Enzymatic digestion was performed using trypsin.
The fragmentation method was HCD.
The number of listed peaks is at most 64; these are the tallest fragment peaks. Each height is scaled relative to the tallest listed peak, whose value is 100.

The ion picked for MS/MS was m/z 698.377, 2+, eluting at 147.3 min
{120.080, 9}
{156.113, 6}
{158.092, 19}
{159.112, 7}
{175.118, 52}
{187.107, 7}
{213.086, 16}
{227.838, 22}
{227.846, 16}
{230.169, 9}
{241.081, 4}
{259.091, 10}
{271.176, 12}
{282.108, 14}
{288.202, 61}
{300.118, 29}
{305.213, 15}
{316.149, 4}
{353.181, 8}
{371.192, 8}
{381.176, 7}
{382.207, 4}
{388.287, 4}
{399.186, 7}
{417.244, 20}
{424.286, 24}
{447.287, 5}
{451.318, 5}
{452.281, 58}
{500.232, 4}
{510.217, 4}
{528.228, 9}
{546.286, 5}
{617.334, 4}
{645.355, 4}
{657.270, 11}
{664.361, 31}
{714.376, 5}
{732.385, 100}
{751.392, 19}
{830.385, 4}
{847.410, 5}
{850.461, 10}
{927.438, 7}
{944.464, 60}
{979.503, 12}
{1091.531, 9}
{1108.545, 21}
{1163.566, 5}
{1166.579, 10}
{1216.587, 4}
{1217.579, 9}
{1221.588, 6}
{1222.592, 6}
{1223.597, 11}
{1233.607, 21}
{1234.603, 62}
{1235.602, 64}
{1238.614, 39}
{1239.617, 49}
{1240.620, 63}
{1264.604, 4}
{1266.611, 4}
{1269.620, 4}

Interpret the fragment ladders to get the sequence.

Precursor neutral mass is 1394.739 Da (m/z 698.377, charge state 2+).

The y ions, taken from the C-terminus, build up from water plus a proton (19.018):
y1 175.118: +156.100 = R
y2 288.202: +113.084 = L/I
y3 417.244: +129.042 = E
y4 546.286: +129.042 = E
y5 645.355: +99.069 = V
y6 732.385: +87.030 = S
y7 847.410: +115.025 = D
y8 944.464: +97.054 = P
Between the last y ion and the whole peptide (MH+): 451.28 = F with the terminal +304.21

We read the b series from the N-terminus, starting from a proton (1.007):
b1 452.281: +451.274 = F with the terminal +304.21
b3 664.361: +212.080 = a gap (could be D + P, in either order)
b4 751.392: +87.031 = S
b5 850.461: +99.069 = V
b6 979.503: +129.042 = E
b7 1108.545: +129.042 = E
MH+ less water exceeds the last b ion by 269.19, corresponding to a gap (could be L/I + R, in either order)

The peptide assignment is [+304.2071]-FPDSVEELR, for which the calculated mass is 1394.737 Da. These steps cannot tell L from I.

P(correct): 0.99
Assignments:
- y6, 732.385
- y2, 288.202
- y8, 944.464
- b1, 452.281
- y1, 175.118
- b3, 664.361
- int(PDS), 300.118
- a1, 424.286
- b7, 1108.545
- y3, 417.244
- b4, 751.392
- y1-NH3, 158.092
- int(PD), 213.086
- cleaved tag, 305.213
- int(PDS-H2O), 282.108
- y2-NH3, 271.176
- b6, 979.503
- int(PDSVEE), 657.270
- int(EE), 259.091
- b5, 850.461
- int(PDSVE), 528.228
- imm F, 120.080
- int(SV-CO), 159.112
- int(PDSV), 399.186
- int(SV), 187.107
- y8-NH3, 927.438
- y6-H2O, 714.376
- y4, 546.286
- y7, 847.410
- int(SVE), 316.149
- y7-NH3, 830.385
- int(EE-H2O), 241.081
- y5, 645.355